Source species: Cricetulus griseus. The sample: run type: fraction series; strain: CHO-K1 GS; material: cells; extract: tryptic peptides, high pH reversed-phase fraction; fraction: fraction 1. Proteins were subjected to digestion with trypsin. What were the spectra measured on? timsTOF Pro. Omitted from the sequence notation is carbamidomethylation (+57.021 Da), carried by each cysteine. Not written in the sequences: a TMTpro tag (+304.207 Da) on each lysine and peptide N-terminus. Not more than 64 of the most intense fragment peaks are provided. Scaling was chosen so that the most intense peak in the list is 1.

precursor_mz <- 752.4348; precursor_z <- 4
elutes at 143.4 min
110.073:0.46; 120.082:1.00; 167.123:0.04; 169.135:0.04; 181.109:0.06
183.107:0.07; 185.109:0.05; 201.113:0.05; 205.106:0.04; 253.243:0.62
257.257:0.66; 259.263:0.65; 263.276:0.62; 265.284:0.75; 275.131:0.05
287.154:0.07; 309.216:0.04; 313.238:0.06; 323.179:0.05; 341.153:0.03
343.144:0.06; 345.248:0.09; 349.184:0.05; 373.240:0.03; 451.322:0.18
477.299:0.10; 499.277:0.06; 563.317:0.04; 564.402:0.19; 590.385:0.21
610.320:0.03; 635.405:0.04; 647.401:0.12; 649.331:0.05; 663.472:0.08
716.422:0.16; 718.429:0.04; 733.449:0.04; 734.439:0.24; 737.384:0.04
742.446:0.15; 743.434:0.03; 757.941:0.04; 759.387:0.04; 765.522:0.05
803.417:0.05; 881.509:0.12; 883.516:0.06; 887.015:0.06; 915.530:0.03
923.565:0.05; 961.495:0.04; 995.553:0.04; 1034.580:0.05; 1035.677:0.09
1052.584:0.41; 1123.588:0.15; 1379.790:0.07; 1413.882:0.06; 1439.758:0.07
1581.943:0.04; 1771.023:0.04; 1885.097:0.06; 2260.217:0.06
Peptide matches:
1. TAIGSFNGALSTVPVHDLGTTVIK: high
Molecular formula: C123[13C]14H226N30[15N]4O40
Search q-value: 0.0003
Measured neutral mass: 3005.710 Da
Residues the ladder does not order: T1-A2, A9-L10, S11-V13, P14-D17, L18-T21
Assignments:
110.073	H immonium
120.082	F immonium
451.322	y1
477.299	b2
564.402	y2
590.385	b3
647.401	b4
663.472	y3
716.422	b5-H2O
733.449	y11-H2O++
734.439	b5
742.446	y11++
881.509	b6
995.553	b7
1035.677	y7
1052.584	b8
1771.023	y14